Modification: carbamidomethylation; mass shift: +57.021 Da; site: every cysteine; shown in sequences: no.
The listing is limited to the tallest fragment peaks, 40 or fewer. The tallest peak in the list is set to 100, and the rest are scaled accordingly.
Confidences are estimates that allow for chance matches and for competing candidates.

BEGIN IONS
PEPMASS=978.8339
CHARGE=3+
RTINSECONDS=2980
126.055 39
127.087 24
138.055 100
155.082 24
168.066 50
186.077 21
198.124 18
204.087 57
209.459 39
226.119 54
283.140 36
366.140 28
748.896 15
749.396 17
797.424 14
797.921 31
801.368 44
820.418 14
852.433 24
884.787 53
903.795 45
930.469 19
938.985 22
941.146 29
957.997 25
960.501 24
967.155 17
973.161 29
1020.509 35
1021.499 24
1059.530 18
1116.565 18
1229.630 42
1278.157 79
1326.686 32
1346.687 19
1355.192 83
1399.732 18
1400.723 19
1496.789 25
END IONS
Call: PQGPPPQ[+0.9840]GGNKPQGPPPPGKPQGPPPQGDK
Conf.: 55%
Alternative assignments: PQGPPPQGGNKPQ[+0.9840]GPPPPGKPQGPPPQGDK - 25%; PQGPPPQGGN[+0.9840]KPQGPPPPGKPQGPPPQGDK - 15%
The site of the modification is ambiguous.
Identified fragments (best match):
1355.19,y28^2+
1278.16,y26^2+
226.12,b2
884.79,y27^3+
903.80,y28^3+
1229.63,y25^2+
283.14,b3
1020.51,y10
1326.69,y27^2+
973.16,p-17^3+
1496.79,y15
958.00,b20^2+
155.08,internal GP
127.09,internal GP-28
1346.69,y28-17^2+
1399.73,y14
1059.53,b11
198.12,a2
749.40,y15^2+ iso1
748.90,y15^2+
797.42,y16^2+

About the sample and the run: Origin (species): Homo sapiens. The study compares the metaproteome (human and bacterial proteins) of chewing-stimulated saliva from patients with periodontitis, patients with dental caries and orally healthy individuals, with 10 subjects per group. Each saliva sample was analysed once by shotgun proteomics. Sample details: material: stimulated saliva; extract: LysC and trypsin digest; method: nano-LC C18 reversed phase, Q Exactive HF, top12 DDA HCD. The proteins had been digested by trypsin. Peptides were fragmented with HCD.